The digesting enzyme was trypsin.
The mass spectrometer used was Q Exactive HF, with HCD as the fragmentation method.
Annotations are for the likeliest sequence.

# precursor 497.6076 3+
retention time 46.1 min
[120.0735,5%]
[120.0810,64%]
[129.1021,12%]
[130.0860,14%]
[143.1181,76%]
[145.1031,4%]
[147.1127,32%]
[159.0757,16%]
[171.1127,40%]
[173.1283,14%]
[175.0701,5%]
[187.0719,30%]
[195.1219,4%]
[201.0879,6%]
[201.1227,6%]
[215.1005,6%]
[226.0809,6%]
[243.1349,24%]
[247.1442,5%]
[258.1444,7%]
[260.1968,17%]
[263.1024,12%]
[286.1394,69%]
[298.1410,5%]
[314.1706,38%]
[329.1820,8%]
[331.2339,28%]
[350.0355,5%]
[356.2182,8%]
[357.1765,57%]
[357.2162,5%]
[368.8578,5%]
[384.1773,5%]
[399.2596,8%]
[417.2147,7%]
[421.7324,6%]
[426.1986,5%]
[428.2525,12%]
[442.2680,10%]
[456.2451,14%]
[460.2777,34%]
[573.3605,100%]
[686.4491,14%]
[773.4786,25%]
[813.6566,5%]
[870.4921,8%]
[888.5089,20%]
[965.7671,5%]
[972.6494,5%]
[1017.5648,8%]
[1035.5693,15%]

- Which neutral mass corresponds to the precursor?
  1489.801 Da, which is the difference m/z − 1.00728 multiplied by 3.

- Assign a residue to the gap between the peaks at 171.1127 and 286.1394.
  Here the gap is 115.0267, a match for aspartate (D) with its residue mass of 115.0269.

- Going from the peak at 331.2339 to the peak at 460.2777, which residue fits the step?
  The gap is 129.0438, which matches glutamate (E), residue mass 129.0426.

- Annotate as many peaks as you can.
  y(1): 147.1127
y(2): 260.1968
y(3): 331.2339
y(4): 460.2777
y(5): 573.3605
y(6): 686.4491
y(7): 773.4786
y(8): 888.5089
y(9): 1035.5693
b(2): 171.1127
b(3): 286.1394
b(4): 357.1765
b(5): 456.2451
y(1)-H2O: 129.1021
y(1)-NH3: 130.0860
y(4)-H2O: 442.2680
y(8)-H2O: 870.4921
y(9)-H2O: 1017.5648
a(2): 143.1181
a(3): 258.1444
a(4): 329.1820
a(5): 428.2525
int DA-CO: 159.0757
int SI-CO: 173.1283
int DA: 187.0719
int EA: 201.0879
int SI: 201.1227
int VD: 215.1005
int LE: 243.1349
int VF: 247.1442
int FD: 263.1024
int LEA: 314.1706
int ILE: 356.2182
imm. F: 120.0810

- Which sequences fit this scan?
  AVDAVFDSILEALK (very strong, 99%)

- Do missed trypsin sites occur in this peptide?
  Missed sites: 0.

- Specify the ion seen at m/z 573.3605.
  For m/z 573.3605, the assignment is y(5): the last 5 residues (LEALK), charge 1+.

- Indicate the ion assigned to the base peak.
  That peak, m/z 573.3605, is y(5): the last 5 residues (LEALK), charge 1+.